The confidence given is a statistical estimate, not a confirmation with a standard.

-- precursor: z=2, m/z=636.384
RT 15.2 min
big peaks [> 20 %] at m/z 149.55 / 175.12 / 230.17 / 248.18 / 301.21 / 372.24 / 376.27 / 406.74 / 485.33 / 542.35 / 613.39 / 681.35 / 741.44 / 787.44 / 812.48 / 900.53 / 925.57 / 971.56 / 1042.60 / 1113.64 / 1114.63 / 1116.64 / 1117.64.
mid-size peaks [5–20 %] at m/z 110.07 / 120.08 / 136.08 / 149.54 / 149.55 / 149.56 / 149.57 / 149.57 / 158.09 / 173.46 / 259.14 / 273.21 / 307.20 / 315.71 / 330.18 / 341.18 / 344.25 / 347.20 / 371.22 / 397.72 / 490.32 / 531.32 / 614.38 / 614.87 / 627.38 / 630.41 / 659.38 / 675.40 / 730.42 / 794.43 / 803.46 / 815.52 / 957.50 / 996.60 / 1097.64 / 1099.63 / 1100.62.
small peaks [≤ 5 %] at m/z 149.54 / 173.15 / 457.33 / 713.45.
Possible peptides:
- (tmt)-AALGAQAIATR (99%)
PTMs: a TMT 6/10/11-plex tag on the N-terminus
Chemical formula: C52[13C]4H99N16[15N]O16
Explained intensity: 47%
Backbone bonds with an ion: 10 of 10
Measured neutral mass: 1270.753 Da
Residues whose order the peaks leave open: none
Assigned peaks:
y1-NH3: 158.09
y1: 175.12
tag ion: 230.17
y2-NH3: 259.14
a1: 273.21
b1: 301.21
y3-NH3: 330.18
a2: 344.25
y3: 347.20
b2: 372.24
a3: 457.33
b3: 485.33
y5: 531.32
b4: 542.35
b5: 613.39
precursor-H2O^2: 627.38
y6: 659.38
a6: 713.45
y7: 730.42
b6: 741.44
y8: 787.44
b7: 812.48
y9: 900.53
b8: 925.57
y10: 971.56
b9: 996.60

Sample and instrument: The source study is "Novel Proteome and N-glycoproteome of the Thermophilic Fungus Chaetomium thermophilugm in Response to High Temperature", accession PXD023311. The sample was sourced from Thermochaetoides thermophila. Experimental condition: strain: CGMCC 3.17990; material: mycelium; medium: CCM medium; time: 3 days growth; temperature: 30, 50 and 55 °C mixed in one TMT set; fraction: 6. For digestion, trypsin was used. Acquired on Q Exactive Plus with HCD.